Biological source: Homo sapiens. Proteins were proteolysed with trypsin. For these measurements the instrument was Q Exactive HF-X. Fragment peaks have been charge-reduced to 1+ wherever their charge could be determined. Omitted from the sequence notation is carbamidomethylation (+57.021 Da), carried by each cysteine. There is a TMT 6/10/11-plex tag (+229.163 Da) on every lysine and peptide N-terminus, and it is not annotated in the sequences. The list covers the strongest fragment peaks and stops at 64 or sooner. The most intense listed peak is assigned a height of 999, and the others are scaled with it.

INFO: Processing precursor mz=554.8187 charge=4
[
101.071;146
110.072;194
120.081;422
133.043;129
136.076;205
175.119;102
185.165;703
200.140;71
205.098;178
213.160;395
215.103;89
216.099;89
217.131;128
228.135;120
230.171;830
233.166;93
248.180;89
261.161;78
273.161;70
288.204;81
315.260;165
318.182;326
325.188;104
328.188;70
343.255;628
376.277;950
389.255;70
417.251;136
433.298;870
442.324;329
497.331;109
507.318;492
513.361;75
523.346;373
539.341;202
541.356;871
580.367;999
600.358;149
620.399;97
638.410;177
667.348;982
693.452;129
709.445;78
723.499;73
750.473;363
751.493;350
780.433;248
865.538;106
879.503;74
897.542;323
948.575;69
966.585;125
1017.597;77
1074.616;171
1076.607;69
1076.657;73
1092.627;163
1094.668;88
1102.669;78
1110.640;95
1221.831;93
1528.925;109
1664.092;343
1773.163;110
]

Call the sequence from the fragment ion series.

The precursor sits at m/z 554.8187 with charge 4+, so the neutral mass is 2215.246 Da.

The y series goes from the C-terminus, and its starting value is water plus a proton (19.018):
y1 376.277: +357.259 = K(+229.16)
y2 507.318: +131.041 = M
y3 667.348: +160.030 = C(+57.02)
y4 780.433: +113.085 = L/I
y5 879.503: +99.070 = V
From the end of the y ladder to the whole peptide (MH+): 1336.75 = a gap, not read here

b series, N-terminal end first, starting from the mass of a proton (1.007):
b1 343.255: +342.248 = L/I with the terminal +229.16
b3 541.356: +198.101 = perhaps P + T (order unknown)
b4 638.410: +97.054 = P
b5 751.493: +113.083 = L/I
b6 865.538: +114.045 = N
b7 966.585: +101.047 = T
b9 1110.640: +144.055 = perhaps G + S (order unknown)

Between the cleavages of b 1110.640 and y 879.503, by the precursor mass: 227.12 = perhaps L/I + N, or Q + V (order unknown)

Reading, N- to C-terminus: L(198.101 Da)PLNT(144.055 Da)(227.12 Da)VLCMK (unresolved stretches are given as masses). L = Leu or Ile.

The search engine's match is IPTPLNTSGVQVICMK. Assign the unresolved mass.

The gap of 198.101 is PT, calculated 198.100.
The gap of 144.055 is SG, calculated 144.053.
The gap of 227.12 is VQ, calculated 227.127.
Total: 2215.247 Da calculated, 2215.246 Da from the precursor.

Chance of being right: 0.99
Annotation: 101.071 immonium Q | 133.043 immonium C(cam) | 230.171 cleaved tag | 315.260 a(1) | 325.188 int. PLN | 343.255 b(1) | 376.277 y(1) | 507.318 y(2) | 513.361 a(3) | 523.346 b(3)-H2O | 541.356 b(3) | 620.399 b(4)-H2O | 638.410 b(4) | 667.348 y(3) | 723.499 a(5) | 751.493 b(5) | 780.433 y(4) | 865.538 b(6) | 879.503 y(5) | 948.575 b(7)-H2O | 966.585 b(7) | 1092.627 b(9)-H2O | 1110.640 b(9)